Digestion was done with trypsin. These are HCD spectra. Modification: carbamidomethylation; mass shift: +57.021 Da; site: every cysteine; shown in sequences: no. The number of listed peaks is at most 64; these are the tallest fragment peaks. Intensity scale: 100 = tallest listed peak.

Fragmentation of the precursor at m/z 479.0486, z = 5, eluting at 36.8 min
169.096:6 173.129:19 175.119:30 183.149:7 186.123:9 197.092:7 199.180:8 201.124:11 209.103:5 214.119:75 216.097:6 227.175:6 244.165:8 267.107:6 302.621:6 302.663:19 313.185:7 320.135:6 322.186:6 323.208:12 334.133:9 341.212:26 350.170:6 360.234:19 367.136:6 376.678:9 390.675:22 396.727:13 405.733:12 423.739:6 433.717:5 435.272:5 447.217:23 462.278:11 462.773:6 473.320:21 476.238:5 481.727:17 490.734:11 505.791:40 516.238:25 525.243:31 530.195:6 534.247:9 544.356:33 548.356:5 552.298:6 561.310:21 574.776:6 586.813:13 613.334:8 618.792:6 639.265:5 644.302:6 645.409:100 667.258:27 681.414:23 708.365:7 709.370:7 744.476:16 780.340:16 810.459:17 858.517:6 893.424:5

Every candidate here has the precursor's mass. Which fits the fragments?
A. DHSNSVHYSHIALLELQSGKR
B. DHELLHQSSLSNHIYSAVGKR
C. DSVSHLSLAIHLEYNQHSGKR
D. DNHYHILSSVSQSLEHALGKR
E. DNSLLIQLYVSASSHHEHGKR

Choice D, DNHYHILSSVSQSLEHALGKR. Match counts for b and y ions: 2 for A, 2 for B, 2 for C, 21 for D and 2 for E.

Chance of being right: 0.99
Labelled peaks: 173.129 (int LS-CO) | 175.119 (y1) | 186.123 (int GK) | 199.180 (int IL-CO) | 201.124 (int LS) | 209.103 (int HA) | 216.097 (int SQ) | 227.175 (int IL) | 267.107 (int EH) | 334.133 (b5^2) | 341.212 (y6^2) | 360.234 (y3) | 367.136 (b3) | 390.675 (b6^2) | 396.727 (y7-H2O^2) | 405.733 (y7^2) | 447.217 (b7^2) | 462.278 (y8^2) | 473.320 (y4) | 481.727 (b8-H2O^2) | 490.734 (b8^2) | 505.791 (y9^2) | 525.243 (b9-H2O^2) | 530.195 (b4) | 534.247 (b9^2) | 544.356 (y5) | 561.310 (y10-NH3^2) | 574.776 (b10-H2O^2) | 613.334 (y11^2) | 618.792 (b11-NH3^2) | 639.265 (a5) | 667.258 (b5) | 681.414 (y6) | 780.340 (b6) | 810.459 (y7) | 893.424 (b7)
Likely co-fragmented peptide: VNVPILFR (2+), giving 214.119 (b2) | 313.185 (b3) | 322.186 (y2) | 435.272 (y3) | 548.356 (y4) | 645.409 (y5) | 744.476 (y6) | 858.517 (y7)